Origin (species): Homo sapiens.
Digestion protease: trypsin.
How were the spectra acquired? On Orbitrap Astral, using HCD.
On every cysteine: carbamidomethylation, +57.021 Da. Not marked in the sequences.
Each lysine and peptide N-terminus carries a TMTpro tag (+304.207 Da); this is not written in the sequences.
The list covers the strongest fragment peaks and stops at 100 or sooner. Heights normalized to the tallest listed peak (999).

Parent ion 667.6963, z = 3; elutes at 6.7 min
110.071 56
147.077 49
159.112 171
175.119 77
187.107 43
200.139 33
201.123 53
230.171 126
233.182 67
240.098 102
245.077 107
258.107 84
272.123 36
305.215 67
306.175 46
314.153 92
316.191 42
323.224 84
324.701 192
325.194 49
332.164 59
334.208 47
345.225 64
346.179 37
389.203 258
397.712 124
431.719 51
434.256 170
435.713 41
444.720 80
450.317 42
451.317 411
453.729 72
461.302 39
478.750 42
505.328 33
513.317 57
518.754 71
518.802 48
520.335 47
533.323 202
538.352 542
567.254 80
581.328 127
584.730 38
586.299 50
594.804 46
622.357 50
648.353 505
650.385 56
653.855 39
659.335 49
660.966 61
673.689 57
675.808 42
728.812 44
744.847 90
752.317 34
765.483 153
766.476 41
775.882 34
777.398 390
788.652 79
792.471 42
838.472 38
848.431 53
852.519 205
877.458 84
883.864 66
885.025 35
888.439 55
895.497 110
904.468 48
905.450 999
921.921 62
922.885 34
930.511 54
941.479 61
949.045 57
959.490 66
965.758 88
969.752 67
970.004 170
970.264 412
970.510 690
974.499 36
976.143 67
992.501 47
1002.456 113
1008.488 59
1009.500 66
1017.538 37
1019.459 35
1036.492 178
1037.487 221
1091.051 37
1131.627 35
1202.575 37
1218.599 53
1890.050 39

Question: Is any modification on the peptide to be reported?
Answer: No, nothing to report.

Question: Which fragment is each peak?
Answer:
b5	905.45
y2	538.35
b3	648.35
y1	451.32
b4	777.40
b6 isotope	1037.49
y5	852.52
b2	533.32
y3-H2O 2+	324.70
b6	1036.49
b1	434.26
y4	765.48
int MLS-H2O	314.15
a5	877.46
intact tag	305.22
int MLS	332.16
b5-NH3	888.44
b8-H2O	1218.60
y3-NH3 2+	325.19
y2-H2O	520.34
b6-NH3	1019.46
a2	505.33

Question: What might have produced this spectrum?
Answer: EVDEQMLSVQSK
Estimated confidence: secure
Also possible: nothing close

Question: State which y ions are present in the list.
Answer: y1, y2, y4 and y5.

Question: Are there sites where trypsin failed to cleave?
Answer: Zero missed sites.

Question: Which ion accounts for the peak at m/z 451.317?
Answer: The m/z 451.317 peak is y1, meaning the last residue (K), charge 1+.